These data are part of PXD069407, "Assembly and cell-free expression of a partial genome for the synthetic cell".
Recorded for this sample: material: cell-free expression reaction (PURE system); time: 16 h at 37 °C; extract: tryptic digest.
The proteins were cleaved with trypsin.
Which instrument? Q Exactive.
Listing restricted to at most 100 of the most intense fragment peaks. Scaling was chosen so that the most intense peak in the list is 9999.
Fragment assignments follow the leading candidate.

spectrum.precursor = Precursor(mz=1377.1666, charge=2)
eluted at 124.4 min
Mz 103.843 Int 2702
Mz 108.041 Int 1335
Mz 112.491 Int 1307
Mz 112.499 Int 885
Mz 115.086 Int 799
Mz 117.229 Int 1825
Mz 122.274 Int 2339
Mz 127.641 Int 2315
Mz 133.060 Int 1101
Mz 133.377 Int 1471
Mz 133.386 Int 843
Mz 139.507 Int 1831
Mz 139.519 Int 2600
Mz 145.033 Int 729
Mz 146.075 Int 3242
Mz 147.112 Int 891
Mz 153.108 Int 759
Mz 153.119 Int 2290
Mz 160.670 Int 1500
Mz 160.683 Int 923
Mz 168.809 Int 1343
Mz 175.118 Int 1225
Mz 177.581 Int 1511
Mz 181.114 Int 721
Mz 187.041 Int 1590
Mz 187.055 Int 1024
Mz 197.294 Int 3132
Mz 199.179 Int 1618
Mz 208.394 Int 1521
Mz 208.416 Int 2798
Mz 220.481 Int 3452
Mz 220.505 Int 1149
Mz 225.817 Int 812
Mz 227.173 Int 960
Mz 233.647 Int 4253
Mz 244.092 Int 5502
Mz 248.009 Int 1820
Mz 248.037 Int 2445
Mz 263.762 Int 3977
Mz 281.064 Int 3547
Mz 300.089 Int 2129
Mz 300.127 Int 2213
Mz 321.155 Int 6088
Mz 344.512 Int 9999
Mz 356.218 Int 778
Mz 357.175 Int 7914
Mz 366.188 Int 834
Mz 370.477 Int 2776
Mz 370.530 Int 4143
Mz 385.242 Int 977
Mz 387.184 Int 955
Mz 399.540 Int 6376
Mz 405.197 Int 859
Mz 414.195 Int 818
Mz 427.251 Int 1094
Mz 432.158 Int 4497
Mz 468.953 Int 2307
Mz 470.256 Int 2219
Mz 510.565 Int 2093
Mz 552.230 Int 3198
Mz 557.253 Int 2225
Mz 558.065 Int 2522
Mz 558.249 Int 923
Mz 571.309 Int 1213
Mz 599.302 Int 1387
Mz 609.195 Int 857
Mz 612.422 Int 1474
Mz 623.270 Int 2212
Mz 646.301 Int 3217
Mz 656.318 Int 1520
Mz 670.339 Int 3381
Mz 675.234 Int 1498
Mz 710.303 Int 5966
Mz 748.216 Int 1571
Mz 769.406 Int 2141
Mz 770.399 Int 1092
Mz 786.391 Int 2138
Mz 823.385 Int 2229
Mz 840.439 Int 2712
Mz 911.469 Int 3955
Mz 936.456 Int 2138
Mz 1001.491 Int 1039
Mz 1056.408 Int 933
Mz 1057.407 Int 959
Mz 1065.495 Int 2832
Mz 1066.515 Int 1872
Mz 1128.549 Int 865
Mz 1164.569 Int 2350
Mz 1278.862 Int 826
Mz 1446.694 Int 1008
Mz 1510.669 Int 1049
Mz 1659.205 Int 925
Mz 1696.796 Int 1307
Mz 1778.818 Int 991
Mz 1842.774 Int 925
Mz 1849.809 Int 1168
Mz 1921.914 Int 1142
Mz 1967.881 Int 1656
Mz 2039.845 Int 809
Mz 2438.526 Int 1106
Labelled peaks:
147.112 y1 +K
405.197 y3 +EE
552.230 y4 +M[+15.9949]
623.270 y5 +A
710.303 y6 +S
823.385 y7 +I
936.456 y8 +L
1065.495 y9 +E
1164.569 y10 +V
244.092 b2 +DQ
357.175 b3 +I
470.256 b4 +I
599.302 b5 +E
670.339 b6 +A
769.406 b7 +V
840.439 b8 +A
911.469 b9 +A
387.184 y3-18
646.301 y6-64
1967.881 y18-17
571.309 a5
356.218 internal IIE
385.242 internal LISA
427.251 internal IIEA
Best match: DQIIEAVAAMSVM[+15.9949]DVVELISAM[+15.9949]EEK (80%) / DQIIEAVAAM[+15.9949]SVMDVVELISAM[+15.9949]EEK (20%)
The fragments leave the site open.
Protein: Large ribosomal subunit protein bL12 (rplL, P0A7K4) | Position in protein: 6-30